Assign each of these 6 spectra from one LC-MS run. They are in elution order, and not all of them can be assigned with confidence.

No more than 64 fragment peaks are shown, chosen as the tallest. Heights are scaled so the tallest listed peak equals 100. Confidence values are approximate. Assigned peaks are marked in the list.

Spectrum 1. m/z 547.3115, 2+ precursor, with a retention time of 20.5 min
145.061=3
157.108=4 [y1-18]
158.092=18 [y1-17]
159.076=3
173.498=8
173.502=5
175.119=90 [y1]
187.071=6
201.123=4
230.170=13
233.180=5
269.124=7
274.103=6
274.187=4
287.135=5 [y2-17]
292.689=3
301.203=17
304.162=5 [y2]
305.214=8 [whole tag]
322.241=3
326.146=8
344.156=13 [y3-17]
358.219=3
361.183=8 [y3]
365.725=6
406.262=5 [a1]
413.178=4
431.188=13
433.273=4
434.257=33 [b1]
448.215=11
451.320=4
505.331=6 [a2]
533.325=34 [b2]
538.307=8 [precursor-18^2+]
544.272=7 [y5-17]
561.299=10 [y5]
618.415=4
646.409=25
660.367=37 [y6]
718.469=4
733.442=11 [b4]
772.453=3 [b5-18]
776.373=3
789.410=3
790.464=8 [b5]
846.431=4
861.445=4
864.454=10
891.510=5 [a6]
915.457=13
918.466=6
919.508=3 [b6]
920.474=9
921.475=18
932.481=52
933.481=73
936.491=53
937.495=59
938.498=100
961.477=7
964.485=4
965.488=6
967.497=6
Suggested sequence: (tmtpro)-EVVTGER (prob. 55%)
Measured neutral mass: 1092.608 Da

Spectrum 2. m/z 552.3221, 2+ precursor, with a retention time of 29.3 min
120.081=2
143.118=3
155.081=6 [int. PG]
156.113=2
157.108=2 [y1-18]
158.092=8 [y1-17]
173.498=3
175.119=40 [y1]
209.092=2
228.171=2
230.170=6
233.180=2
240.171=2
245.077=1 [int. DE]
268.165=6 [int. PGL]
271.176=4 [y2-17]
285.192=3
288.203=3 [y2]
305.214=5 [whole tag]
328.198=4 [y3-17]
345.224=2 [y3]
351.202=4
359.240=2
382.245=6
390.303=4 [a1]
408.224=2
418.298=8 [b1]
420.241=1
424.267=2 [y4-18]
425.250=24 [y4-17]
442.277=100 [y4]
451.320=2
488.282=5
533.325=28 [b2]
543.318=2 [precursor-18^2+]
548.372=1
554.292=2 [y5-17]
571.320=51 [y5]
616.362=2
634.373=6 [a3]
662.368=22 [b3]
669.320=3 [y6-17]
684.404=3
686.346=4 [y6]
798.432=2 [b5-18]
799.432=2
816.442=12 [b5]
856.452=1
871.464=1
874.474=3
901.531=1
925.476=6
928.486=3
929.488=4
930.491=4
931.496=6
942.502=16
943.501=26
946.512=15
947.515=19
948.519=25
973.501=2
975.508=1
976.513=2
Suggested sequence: (tmtpro)-IDEPGLR (prob. 90%)
Modifications: a TMTpro tag on the N-terminus
Theoretical neutral mass: 1102.6307 Da
Measured neutral mass: 1102.630 Da

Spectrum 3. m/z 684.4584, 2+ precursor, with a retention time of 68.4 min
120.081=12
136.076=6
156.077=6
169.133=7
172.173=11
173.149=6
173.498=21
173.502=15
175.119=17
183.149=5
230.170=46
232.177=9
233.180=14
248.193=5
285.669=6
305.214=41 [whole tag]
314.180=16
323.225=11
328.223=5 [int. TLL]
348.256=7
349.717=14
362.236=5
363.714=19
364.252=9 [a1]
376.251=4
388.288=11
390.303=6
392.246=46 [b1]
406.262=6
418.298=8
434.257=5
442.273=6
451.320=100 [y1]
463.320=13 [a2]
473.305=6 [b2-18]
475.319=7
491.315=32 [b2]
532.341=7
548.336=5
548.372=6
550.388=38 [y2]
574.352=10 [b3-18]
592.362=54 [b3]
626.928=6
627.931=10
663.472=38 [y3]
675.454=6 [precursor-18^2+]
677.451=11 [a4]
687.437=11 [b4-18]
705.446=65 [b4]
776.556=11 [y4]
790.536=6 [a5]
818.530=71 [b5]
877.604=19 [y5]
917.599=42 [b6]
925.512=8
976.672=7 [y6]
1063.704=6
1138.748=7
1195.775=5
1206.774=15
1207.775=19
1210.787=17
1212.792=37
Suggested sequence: (tmtpro)-SVTLLVK(tmtpro) (prob. 90%)
Modifications: a TMTpro tag on the N-terminus and a TMTpro tag on K7
Theoretical neutral mass: 1366.9045 Da
Measured neutral mass: 1366.902 Da

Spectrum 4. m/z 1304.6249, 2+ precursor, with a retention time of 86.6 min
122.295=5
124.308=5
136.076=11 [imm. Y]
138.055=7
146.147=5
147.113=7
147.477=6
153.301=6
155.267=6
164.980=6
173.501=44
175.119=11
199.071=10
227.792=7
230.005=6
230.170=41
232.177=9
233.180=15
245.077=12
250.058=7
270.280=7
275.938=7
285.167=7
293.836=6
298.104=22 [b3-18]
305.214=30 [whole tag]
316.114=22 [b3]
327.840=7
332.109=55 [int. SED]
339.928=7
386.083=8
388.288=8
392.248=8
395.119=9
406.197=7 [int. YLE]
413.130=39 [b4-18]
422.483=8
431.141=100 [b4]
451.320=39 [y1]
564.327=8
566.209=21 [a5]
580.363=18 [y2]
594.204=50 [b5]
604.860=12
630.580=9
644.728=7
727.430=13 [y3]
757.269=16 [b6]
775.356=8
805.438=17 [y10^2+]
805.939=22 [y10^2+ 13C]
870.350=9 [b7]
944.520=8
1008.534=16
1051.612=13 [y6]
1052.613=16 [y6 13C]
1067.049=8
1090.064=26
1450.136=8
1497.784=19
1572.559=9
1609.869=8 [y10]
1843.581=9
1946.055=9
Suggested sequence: (ac)-GSEDYYLELC(cam)ERPVQFEK(tmtpro) (prob. 95%)
Modifications: acetylation on the N-terminus, carbamidomethylation on C10 and a TMTpro tag on K18
Theoretical neutral mass: 2607.2488 Da
Measured neutral mass: 2607.235 Da

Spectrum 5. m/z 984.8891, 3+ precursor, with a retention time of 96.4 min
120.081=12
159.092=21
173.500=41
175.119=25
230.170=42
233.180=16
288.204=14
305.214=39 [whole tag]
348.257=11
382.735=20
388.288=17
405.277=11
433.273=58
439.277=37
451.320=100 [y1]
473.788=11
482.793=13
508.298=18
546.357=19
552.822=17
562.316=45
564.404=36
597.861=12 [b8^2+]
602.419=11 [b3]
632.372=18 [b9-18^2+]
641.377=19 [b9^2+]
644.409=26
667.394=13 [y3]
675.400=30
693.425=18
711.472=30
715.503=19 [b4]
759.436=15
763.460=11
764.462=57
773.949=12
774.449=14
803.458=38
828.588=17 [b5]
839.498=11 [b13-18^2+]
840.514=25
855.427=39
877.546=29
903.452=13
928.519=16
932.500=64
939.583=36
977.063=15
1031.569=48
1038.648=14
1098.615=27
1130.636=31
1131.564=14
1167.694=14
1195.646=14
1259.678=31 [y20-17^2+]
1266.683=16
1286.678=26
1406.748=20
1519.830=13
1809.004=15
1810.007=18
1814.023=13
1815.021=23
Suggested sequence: (tmtpro)-LALLIHNDSLTSLIYGEQSEK(tmtpro) (prob. 80%)
Measured neutral mass: 2951.645 Da

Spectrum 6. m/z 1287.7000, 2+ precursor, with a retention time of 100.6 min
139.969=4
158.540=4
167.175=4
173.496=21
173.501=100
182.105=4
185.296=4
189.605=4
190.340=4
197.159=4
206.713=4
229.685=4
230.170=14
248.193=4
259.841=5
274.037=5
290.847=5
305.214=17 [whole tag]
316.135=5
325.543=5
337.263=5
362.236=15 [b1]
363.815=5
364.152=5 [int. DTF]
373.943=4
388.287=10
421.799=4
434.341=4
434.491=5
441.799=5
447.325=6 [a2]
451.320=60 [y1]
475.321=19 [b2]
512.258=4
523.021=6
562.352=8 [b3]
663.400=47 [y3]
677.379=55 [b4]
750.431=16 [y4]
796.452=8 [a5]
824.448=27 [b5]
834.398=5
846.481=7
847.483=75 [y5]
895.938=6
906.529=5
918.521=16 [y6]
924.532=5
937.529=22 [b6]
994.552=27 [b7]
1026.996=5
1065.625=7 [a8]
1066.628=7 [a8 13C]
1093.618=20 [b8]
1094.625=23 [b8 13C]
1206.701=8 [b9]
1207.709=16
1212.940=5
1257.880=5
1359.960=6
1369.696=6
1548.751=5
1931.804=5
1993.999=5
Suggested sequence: (tmtpro)-GLSDFLGVISDTFAPSPDK(tmtpro) (prob. 99%)
Modifications: a TMTpro tag on the N-terminus and a TMTpro tag on K19
Theoretical neutral mass: 2573.3874 Da
Measured neutral mass: 2573.385 Da

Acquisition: In terms of species, the sample is from Rattus norvegicus. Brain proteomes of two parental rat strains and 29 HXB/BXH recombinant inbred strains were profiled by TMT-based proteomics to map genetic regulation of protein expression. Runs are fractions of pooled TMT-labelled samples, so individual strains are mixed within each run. Recorded for this sample: material: whole brain. The protein sample was treated with trypsin for digestion. Mass spectrometer: Orbitrap Fusion. Fragmentation method: HCD.